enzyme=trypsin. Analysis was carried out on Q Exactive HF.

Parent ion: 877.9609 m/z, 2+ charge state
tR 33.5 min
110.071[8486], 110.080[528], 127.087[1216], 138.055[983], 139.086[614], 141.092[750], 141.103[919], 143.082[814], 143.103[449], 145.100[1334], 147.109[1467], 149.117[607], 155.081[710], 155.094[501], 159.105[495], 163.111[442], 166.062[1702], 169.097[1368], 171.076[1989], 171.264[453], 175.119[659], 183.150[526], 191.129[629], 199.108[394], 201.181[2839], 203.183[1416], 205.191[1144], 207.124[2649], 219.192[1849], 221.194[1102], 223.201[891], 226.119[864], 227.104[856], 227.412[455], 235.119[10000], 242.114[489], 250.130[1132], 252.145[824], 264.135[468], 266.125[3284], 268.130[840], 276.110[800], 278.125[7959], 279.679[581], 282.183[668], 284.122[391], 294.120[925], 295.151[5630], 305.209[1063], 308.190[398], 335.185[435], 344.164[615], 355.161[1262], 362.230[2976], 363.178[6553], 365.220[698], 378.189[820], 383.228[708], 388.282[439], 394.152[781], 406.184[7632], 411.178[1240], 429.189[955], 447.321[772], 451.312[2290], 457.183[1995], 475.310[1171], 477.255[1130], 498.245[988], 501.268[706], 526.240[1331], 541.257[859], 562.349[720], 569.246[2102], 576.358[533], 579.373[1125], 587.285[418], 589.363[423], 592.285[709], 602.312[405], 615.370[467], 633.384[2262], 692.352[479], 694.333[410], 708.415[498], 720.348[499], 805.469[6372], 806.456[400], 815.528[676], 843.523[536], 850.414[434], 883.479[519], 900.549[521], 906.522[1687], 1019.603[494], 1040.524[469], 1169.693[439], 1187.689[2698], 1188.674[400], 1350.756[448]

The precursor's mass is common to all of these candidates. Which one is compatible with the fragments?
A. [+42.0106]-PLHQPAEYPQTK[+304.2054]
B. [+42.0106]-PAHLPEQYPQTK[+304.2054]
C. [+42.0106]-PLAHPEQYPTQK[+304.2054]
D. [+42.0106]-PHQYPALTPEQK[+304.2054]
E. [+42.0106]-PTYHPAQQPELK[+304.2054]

Candidate D: [+42.0106]-PHQYPALTPEQK[+304.2054].

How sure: fairly high, 90%
Assigned peaks:
110.071 H immonium
305.209 intact tag
451.312 y1+
562.349 y2-NH3+
579.373 y2+
708.415 y3+
805.469 y4+
906.522 y5+
1019.603 y6+
1169.693 y8-H2O+
1187.689 y8+
1350.756 y9+